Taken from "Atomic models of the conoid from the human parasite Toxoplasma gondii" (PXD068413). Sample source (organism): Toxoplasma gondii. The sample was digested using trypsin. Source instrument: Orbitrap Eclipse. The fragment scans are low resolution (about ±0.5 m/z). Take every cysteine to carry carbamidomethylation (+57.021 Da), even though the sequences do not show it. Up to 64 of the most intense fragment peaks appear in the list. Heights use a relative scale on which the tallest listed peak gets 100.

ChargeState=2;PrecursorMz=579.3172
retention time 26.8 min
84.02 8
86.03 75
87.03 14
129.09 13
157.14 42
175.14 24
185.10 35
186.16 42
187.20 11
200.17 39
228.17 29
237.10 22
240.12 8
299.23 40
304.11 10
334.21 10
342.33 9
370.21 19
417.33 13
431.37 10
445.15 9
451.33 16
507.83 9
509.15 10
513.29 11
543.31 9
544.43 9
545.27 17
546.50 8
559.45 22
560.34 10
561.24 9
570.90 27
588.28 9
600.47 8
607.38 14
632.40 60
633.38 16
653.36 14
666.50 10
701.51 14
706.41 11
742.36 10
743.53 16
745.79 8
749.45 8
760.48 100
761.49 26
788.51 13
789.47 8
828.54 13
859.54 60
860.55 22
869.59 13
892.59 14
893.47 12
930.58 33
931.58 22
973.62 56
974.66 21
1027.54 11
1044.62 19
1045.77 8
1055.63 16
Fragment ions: 175.14 y1 +R | 304.11 y2 +E | 417.33 y3 +L | 545.27 y4 +Q | 632.40 y5 +S | 760.48 y6 +Q | 859.54 y7 +V | 973.62 y8 +N | 1044.62 y9 +A | 185.10 b2 +IA | 299.23 b3 +N | 1027.54 y9-NH3 | 157.14 a2 | 370.21 a4 | 633.38 y5 iso1 | 761.49 y6 iso1 | 860.55 y7 iso1 | 974.66 y8 iso1 | 1045.77 y9 iso1
Match: IANVQSQLER (99%)
Modifications: none
Theoretical neutral mass: 1156.6200 Da
Matched intensity: 46%
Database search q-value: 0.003
Protein: ATP-dependent RNA helicase (TGME49_312990, A0A125YGG5)
Position in protein: 461-470